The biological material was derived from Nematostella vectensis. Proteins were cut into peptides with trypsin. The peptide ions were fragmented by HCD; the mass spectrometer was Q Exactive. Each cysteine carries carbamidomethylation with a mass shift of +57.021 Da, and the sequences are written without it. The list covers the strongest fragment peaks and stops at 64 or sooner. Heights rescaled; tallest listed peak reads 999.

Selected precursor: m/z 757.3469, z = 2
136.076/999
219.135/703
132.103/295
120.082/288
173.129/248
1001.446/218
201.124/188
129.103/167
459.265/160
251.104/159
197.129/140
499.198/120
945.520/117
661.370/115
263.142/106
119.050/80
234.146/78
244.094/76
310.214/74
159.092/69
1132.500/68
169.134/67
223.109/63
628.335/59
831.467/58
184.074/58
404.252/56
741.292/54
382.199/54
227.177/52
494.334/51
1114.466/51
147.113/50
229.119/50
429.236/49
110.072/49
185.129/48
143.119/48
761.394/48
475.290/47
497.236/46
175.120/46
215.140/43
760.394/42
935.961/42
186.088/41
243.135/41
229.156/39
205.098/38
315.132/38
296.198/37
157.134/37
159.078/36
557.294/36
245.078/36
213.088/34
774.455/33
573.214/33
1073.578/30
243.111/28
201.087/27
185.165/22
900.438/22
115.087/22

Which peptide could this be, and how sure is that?
LSLDQAEEDMYSL
ID confidence: 99%

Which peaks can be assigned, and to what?
y1	132.103
y2	219.135
y3	382.199
b2	201.124
b4	429.236
b5	557.294
b6	628.335
b9	1001.446
b3-H2O	296.198
a2	173.129
internal AE	201.087
internal YS-CO	223.109
internal LD	229.119
internal DQ	244.094
internal ED	245.078
internal YS	251.104
internal DQA	315.132
imm Y	136.076

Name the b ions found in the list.
b2, b4, b5, b6 and b9.

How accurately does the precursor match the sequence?
Calculated m/z: 757.3400; error: +9.1 ppm.